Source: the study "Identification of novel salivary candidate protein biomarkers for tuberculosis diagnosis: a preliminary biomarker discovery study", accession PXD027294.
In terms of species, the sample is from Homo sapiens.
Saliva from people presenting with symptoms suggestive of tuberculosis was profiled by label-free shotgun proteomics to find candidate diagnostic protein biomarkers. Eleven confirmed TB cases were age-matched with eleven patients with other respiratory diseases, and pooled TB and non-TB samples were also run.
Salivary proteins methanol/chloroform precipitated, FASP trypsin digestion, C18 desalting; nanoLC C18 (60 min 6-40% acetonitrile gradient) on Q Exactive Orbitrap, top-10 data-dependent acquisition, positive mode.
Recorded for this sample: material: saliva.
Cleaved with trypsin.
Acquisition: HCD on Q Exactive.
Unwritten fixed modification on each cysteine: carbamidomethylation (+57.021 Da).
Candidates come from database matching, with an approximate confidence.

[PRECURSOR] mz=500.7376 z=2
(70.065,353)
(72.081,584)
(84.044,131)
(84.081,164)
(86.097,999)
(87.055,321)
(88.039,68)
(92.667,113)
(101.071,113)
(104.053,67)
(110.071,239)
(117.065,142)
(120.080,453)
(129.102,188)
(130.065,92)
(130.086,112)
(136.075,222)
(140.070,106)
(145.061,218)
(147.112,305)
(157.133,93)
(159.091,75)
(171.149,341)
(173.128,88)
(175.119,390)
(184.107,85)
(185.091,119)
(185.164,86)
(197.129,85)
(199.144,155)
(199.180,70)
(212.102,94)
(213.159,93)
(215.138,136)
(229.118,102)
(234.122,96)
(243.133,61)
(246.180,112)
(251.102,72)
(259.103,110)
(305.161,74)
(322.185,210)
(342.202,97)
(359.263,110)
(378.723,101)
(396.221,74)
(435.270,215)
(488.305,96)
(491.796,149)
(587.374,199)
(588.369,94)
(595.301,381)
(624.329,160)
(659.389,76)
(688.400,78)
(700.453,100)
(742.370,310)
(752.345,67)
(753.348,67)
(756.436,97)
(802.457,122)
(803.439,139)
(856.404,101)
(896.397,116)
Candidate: SGNFCLFR [firm, 99%]
Calculated monoisotopic mass: 999.4596 Da
Intensity explained: 37%
Bond coverage: 6 of 7
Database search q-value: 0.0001
Species: Homo sapiens
Observed mass: 999.461 Da
Peptide ends: one end was not made by the enzyme
Ions assigned:
immonium L/I 86.097
immonium F 120.080
y(1) 175.119
y(4) 595.301
immonium N 87.055
y(5) 742.370
b(2) 145.061
y(3) 435.270
y(2) 322.185
a(2) 117.065
b(3) 259.103
y(6) 856.404
y(2)-NH3 305.161